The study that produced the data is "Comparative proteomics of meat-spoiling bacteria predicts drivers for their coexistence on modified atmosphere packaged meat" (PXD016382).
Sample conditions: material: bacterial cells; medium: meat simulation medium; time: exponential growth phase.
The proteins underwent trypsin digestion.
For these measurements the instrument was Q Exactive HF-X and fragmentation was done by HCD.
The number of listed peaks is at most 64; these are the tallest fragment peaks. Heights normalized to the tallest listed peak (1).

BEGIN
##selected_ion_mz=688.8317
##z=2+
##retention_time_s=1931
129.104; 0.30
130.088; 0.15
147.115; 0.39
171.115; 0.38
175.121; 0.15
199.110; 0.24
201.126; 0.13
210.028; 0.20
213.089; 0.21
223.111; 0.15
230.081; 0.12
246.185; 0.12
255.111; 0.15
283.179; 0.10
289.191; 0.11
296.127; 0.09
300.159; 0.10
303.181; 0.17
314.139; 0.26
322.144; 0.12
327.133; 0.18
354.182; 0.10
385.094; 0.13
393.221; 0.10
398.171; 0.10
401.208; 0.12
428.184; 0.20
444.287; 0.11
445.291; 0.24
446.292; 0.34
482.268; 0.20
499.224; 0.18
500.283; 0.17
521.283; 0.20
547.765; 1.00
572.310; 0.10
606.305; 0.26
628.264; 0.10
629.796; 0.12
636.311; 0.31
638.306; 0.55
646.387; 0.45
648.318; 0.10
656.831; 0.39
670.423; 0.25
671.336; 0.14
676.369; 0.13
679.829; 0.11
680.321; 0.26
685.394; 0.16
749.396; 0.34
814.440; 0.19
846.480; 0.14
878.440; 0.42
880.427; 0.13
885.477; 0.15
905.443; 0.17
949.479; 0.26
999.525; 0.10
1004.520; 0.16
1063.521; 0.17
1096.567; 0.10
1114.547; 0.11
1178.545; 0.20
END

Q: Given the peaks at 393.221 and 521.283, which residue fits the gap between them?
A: Subtraction gives 128.062, which matches the residue mass of glutamine (Q) (128.059).

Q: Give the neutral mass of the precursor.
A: Neutral mass: 1375.649 Da; formula: (m/z − 1.00728) × 2.

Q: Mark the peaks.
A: 147.115 = y1, 246.185 = y2, 393.221 = y3, 521.283 = y4, 636.311 = y5, 749.396 = y6, 878.440 = y7, 949.479 = y8, 1063.521 = y9, 1178.545 = y10, 638.306 = y11++, 199.110 = b2, 314.139 = b3, 428.184 = b4, 499.224 = b5, 628.264 = b6, 129.104 = y1-H2O, 130.088 = y1-NH3, 572.310 = y5-CH4SO, 685.394 = y6-CH4SO, 814.440 = y7-CH4SO, 885.477 = y8-CH4SO, 999.525 = y9-CH4SO, 1114.547 = y10-CH4SO, 606.305 = y11-CH4SO++, 629.796 = y11-NH3++, 296.127 = b3-H2O, 171.115 = a2, 656.831 = precursor-CH4SO++, 679.829 = precursor-H2O++, 680.321 = precursor-NH3++, 327.133 = internal-PDN, 398.171 = internal-PDNA

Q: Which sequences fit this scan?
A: TPDNAELDQM(+15.99)VK - 0.99

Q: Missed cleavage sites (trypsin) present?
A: No missed cleavages.

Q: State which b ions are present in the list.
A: b2, b3, b4, b5 and b6.